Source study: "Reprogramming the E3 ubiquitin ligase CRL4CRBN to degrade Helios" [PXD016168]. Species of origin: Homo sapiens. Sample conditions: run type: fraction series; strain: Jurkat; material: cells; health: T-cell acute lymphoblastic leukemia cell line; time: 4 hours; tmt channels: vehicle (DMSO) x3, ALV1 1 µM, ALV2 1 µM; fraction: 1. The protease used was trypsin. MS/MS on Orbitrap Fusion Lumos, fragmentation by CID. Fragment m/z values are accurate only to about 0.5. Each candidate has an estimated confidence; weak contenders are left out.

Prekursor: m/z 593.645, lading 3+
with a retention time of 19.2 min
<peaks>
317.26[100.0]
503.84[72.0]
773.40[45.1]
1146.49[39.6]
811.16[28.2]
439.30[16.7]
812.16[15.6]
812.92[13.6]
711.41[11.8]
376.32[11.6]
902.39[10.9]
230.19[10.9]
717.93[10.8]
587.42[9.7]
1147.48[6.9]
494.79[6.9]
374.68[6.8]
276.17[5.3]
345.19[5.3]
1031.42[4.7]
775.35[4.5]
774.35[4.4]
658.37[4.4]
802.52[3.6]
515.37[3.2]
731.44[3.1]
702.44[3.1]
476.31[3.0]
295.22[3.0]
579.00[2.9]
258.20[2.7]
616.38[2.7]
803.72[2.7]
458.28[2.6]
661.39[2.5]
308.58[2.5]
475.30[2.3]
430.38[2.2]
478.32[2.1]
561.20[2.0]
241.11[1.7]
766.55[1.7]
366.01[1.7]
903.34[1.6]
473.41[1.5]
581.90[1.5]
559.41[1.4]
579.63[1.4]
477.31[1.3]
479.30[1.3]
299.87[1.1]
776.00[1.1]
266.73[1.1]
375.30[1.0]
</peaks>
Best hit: (+229.16)-DLEADEEDTRK(+229.16) (99%)
Chemical formula: C68[13C]8H125N17[15N]2O29
Theoretical neutral mass: 1777.9100 Da
Cleavages seen: 9 of 10
Neutral mass: 1777.913 Da
Peak annotations: 317.26 a(1) or y(3) 2+ | 345.19 b(1) | 376.32 y(1) | 439.30 y(5) 2+ | 458.28 b(2) | 494.79 y(6)-H2O 2+ | 503.84 y(6) 2+ | 515.37 y(2)-NH3 | 561.20 y(7) 2+ | 587.42 b(3) | 616.38 y(3)-NH3 | 658.37 b(4) | 661.39 y(9) 2+ | 702.44 b(10) 2+ | 717.93 y(10) 2+ | 731.44 y(4)-NH3 | 773.40 b(5) | 774.35 b(5) 13C | 902.39 b(6) | 903.34 b(6) 13C | 1031.42 b(7) | 1146.49 b(8) | 1147.48 b(8) 13C